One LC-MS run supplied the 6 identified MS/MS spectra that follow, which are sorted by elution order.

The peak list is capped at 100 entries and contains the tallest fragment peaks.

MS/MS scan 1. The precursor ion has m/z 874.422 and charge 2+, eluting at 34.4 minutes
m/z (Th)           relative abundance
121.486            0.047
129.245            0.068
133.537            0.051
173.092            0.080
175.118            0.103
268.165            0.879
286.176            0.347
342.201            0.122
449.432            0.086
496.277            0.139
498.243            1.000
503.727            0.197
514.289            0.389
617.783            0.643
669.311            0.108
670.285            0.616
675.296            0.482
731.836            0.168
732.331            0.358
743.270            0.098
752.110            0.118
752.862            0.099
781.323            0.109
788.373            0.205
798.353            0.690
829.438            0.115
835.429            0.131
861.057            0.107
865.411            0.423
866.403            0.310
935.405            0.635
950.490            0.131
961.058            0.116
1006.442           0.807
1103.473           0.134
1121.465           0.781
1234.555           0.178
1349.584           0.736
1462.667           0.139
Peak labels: {"175.118": "y1", "498.243": "y4", "670.285": "y6", "798.353": "y7", "935.405": "y8", "1006.442": "y9", "503.727": "y9++", "1121.465": "y10", "1234.555": "y11", "617.783": "y11++", "1349.584": "y12", "675.296": "y12++", "1462.667": "y13", "731.836": "y13++", "788.373": "y14++", "173.092": "b2", "286.176": "b3", "514.289": "b5", "950.490": "b9", "781.323": "y7-NH3", "1103.473": "y10-H2O", "268.165": "b3-H2O", "496.277": "b5-H2O", "865.411": "p-H2O++", "342.201": "internal IID"}
Rank 1: ATIIDLDAHQGN[Deamidated]GHER
Assignment confidence: 0.99
Other candidates: none close
Protein match: Histone deacetylase 11 (HDAC11, Q96DB2); Taxon: Homo sapiens; Stretches of unproven order: A1-T2, G11-N12, G13-E15

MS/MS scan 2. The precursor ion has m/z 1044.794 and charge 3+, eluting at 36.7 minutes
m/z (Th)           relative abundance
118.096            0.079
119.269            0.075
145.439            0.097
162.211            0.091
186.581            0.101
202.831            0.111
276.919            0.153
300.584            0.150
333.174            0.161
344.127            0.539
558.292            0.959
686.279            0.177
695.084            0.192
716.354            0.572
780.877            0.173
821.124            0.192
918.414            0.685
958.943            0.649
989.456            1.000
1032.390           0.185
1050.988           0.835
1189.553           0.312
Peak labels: {"333.174": "y3", "558.292": "y5", "716.354": "y7", "918.414": "y9", "989.456": "y10", "1189.553": "y12", "958.943": "y19++", "1050.988": "y21++", "344.127": "internal PMD", "686.279": "internal PMDVDQ"}
Rank 1: EESPMDVDQPSPSAQDTQSIASDGTPQGEK selected as M+1
Assignment confidence: 0.90
Other candidates: none close
Protein match: E3 ubiquitin-protein ligase HUWE1 (HUWE1, Q7Z6Z7); Taxon: Homo sapiens; Stretches of unproven order: E1-Q9, P10-S11, P12-Q18, S19-I20, S22-D23, G24-T25, P26-Q27, G28-K30

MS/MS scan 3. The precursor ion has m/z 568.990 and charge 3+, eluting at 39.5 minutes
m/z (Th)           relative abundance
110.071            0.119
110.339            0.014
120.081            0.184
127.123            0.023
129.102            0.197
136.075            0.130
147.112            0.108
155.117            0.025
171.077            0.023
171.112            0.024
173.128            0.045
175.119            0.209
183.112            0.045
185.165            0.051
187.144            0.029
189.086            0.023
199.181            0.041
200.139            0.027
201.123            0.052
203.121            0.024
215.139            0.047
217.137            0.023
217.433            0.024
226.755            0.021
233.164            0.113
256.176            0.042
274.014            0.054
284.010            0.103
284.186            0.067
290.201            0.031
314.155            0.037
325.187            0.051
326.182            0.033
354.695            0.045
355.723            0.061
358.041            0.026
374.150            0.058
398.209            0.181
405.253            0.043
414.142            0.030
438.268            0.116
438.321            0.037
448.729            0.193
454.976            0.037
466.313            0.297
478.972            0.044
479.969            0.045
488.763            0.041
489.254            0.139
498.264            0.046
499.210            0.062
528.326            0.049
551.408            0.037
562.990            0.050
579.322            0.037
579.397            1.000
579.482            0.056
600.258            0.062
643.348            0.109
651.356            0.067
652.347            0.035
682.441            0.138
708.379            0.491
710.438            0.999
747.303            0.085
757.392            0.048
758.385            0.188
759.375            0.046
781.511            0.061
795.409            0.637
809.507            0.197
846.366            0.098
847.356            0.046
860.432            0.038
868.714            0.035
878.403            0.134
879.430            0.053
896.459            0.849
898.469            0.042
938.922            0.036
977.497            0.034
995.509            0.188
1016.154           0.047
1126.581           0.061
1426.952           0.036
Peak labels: {"175.119": "y1", "651.356": "y5", "326.182": "y5++", "708.379": "y6", "354.695": "y6++", "795.409": "y7", "398.209": "y7++", "896.459": "y8", "448.729": "y8++", "498.264": "y9++", "256.176": "b2", "466.313": "b4", "579.397": "b5", "290.201": "b5++", "710.438": "b6", "355.723": "b6++", "809.507": "b7", "405.253": "b7++", "879.430": "y8-NH3", "120.081": "b2-NH3++", "438.321": "a4", "682.441": "a6", "781.511": "a7", "562.990": "p-H2O+++", "171.077": "internal TS-H2O", "173.128": "internal VT-CO", "183.112": "internal VT-H2O", "189.086": "internal TS", "201.123": "internal VT", "136.075": "Y immonium"}
Rank 1: RVPILMVTSGGYQKR
Assignment confidence: 0.99
Other candidates: none close
Protein match: Histone deacetylase 11 (HDAC11, Q96DB2); Taxon: Homo sapiens; Stretches of unproven order: R1-V2, P3-I4, G11-K14

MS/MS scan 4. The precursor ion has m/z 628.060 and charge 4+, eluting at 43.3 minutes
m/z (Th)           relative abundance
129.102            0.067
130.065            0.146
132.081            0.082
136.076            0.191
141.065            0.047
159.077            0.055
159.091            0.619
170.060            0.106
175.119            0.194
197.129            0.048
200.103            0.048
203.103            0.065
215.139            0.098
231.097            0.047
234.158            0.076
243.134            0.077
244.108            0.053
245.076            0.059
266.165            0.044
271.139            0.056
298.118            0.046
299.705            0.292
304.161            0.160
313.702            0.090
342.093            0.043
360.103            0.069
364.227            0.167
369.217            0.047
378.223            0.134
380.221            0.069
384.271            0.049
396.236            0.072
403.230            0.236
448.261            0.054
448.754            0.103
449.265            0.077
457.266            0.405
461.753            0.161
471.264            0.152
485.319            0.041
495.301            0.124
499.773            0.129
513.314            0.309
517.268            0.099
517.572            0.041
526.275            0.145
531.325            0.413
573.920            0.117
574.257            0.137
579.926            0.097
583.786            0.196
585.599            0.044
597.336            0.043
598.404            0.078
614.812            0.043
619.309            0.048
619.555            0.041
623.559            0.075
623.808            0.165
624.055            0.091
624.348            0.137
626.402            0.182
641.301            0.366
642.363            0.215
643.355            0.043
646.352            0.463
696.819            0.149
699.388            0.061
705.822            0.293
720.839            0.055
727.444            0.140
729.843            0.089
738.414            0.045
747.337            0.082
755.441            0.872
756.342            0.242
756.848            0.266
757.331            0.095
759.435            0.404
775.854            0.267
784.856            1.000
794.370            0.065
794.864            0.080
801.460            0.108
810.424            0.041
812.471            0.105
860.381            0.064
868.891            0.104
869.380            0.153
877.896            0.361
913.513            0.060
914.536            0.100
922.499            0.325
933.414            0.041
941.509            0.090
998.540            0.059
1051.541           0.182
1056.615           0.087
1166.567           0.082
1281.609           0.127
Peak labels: {"175.119": "y1", "304.161": "y2", "403.230": "y3", "531.325": "y4", "266.165": "y4++", "646.352": "y5", "759.435": "y6", "380.221": "y6++", "922.499": "y7", "461.753": "y7++", "1051.541": "y8", "526.275": "y8++", "1166.567": "y9", "583.786": "y9++", "641.301": "y10++", "705.822": "y11++", "756.342": "y12++", "784.856": "y13++", "877.896": "y14++", "585.599": "y14+++", "384.271": "b3", "513.314": "b4", "626.402": "b5", "313.702": "b5++", "755.441": "b6", "378.223": "b6++", "471.264": "b7++", "998.540": "b8", "499.773": "b8++", "614.812": "b10++", "729.843": "b12++", "794.370": "b13++", "517.268": "y8-H2O++", "696.819": "y11-H2O++", "747.337": "y12-H2O++", "775.854": "y13-H2O++", "868.891": "y14-H2O++", "869.380": "y14-NH3++", "933.414": "y15-H2O++", "495.301": "b4-H2O", "738.414": "b6-NH3", "369.217": "b6-H2O++", "720.839": "b12-H2O++", "485.319": "a4", "598.404": "a5", "727.444": "a6", "623.559": "p-H2O++++", "623.808": "p-NH3++++", "141.065": "internal GT-H2O", "159.077": "internal GT", "203.103": "internal TE-CO", "215.139": "internal EL-CO", "231.097": "internal TE", "243.134": "internal EL", "244.108": "internal WG", "245.076": "internal ED", "342.093": "internal EDD-H2O", "360.103": "internal EDD", "136.076": "Y immonium", "159.091": "W immonium", "624.055": "p-NH3++++ isotope", "756.848": "y12++ isotope", "794.864": "b13++ isotope"}
Rank 1: RKVELEWGTEDDEYLDKVER
Assignment confidence: 0.99
Other candidates: none close
Protein match: Histone deacetylase 11 (HDAC11, Q96DB2); Taxon: Homo sapiens; Stretches of unproven order: R1-V3

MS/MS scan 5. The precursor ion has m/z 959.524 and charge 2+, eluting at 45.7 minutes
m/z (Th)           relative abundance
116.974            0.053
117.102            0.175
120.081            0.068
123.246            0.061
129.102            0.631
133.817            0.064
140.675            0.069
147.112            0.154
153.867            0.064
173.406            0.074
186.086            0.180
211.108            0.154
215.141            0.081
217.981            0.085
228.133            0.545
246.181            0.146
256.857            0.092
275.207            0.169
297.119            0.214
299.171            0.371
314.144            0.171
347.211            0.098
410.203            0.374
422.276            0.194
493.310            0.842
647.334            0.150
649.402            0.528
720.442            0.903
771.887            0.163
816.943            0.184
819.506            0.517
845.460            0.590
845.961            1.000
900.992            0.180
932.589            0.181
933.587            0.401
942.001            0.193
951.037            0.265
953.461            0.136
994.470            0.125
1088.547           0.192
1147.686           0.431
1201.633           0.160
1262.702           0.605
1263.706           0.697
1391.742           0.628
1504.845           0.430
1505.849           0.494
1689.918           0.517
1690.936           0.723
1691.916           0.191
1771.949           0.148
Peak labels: {"147.112": "y1", "275.207": "y2", "422.276": "y3", "493.310": "y4", "649.402": "y6", "720.442": "y7", "819.506": "y8", "932.589": "y9", "1147.686": "y11", "1262.702": "y12", "1391.742": "y13", "1504.845": "y14", "816.943": "y16++", "1689.918": "y17", "845.460": "y17++", "228.133": "b2", "129.102": "y1-H2O", "900.992": "y18-NH3++", "211.108": "b2-NH3", "186.086": "internal QG", "299.171": "internal GGAL", "314.144": "internal QGGA", "120.081": "F immonium", "845.961": "y17++ isotope", "933.587": "y9 isotope", "1263.706": "y12 isotope", "1505.849": "y14 isotope"}
Rank 1: VQGGALEDSQLVAGVAFKK selected as M+1
Assignment confidence: 0.90
Other candidates: none close
Protein match: T-complex protein 1 subunit eta (CCT7, Q99832); Taxon: Homo sapiens; Stretches of unproven order: V1-Q2, G4-A5, S9-Q10, G14-V15

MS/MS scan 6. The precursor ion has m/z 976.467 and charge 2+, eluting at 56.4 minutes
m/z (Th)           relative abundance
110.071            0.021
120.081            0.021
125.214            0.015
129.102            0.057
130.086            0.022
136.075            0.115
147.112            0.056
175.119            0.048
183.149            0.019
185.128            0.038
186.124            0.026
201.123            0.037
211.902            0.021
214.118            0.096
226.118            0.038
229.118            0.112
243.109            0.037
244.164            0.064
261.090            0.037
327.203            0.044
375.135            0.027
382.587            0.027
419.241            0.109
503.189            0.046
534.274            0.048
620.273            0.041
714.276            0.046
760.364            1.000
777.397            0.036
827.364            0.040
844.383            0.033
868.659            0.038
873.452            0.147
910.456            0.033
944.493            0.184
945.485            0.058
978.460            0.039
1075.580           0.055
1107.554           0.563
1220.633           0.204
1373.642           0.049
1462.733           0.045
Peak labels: {"175.119": "y1", "419.241": "y3", "534.274": "y4", "760.364": "y6", "873.452": "y7", "944.493": "y8", "1107.554": "y9", "1220.633": "y10", "1462.733": "y12", "229.118": "b2", "844.383": "b7", "714.276": "b6-NH3", "827.364": "b7-NH3", "201.123": "a2", "185.128": "internal AI", "243.109": "internal NQ", "261.090": "internal EM", "375.135": "internal MEN", "503.189": "internal MENQ", "136.075": "Y immonium"}
Rank 1: VEMENQIYAIPEDIMR selected as M+1
Assignment confidence: 0.90
Other candidates: none close
Protein match: Hexokinase-2 (HK2, P52789); Taxon: Homo sapiens; Stretches of unproven order: V1-E2, M3-E4, N5-Q6, P11-E12, I14-M15

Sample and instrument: The material is from Homo sapiens. Proteolysis was carried out with trypsin. Precursor fragmentation: HCD.